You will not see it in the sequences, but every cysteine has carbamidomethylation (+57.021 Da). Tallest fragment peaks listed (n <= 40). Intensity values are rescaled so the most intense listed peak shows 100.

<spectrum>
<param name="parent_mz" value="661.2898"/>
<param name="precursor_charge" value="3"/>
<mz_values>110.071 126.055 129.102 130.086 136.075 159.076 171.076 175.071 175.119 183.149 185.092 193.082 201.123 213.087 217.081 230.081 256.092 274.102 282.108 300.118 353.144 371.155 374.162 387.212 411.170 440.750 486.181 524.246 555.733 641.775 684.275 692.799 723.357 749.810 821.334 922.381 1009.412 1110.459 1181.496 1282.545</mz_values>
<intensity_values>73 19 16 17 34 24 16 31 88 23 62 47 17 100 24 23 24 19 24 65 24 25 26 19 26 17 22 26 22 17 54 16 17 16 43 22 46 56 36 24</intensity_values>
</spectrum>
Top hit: IPDSADTTATSTHCAYDR
Probability correct: 99%
Not ruled out: none close
Formula: C80H124N24O33S; Theoretical neutral mass: 1980.8483 Da; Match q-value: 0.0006; Protein match: Deoxyribonuclease-1 (Dnase1, P21704); Protein positions: 218-235; Taxon: Rattus norvegicus; Precursor neutral mass: 1980.848 Da; Termini: one end was not made by the enzyme; Order not fixed by the main ion series: I1-A5, D6-T7, A15-D17
Ion assignments:
213.087  internal-PD
175.119  y1
110.071  imm(H)
300.118  internal-PDS
185.092  internal-PD-CO
1110.459  y9
684.275  y5
1009.412  y8
821.334  y6
1181.496  y10
136.075  imm(Y)
524.246  y4
411.170  y6 2+
371.155  internal-PDSA
256.092  internal-DSA-H2O
282.108  internal-PDS-H2O
1282.545  y11
159.076  internal-SA
217.081  internal-DT
183.149  a2
486.181  internal-PDSAD
922.381  y7
555.733  y9 2+
274.102  internal-DSA
641.775  y11 2+
749.810  y13 2+

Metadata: Origin (species): Rattus norvegicus. Sample conditions: method: nanoLC-MS/MS, data-dependent acquisition, label-free. Cleavage enzyme: trypsin.